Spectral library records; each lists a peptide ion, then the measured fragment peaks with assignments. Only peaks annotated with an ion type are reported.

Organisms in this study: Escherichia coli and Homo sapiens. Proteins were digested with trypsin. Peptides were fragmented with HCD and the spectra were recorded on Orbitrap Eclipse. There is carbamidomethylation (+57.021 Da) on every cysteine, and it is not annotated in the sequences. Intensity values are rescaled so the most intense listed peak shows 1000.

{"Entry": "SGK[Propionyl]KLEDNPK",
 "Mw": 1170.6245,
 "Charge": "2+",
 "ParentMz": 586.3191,
 "mass": [84.081,129.102,130.086,147.113,226.155,244.166,329.182,358.209,514.293,542.805,577.312,577.804,602.278,715.363,814.430,843.458,928.474],
 "intensity": [588,1000,154,502,212,764,845,331,352,267,152,297,223,575,162,479,152],
 "ann": ["imm(K-NH3)","y1-H2O","y1-NH3","y1","y2-H2O","y2","b3","y3","y8(2+)","y9(2+)","precursor-H2O(2+)","precursor-NH3(2+)","y5","y6","b7","y7","b8"]}
Match confidence: 0.90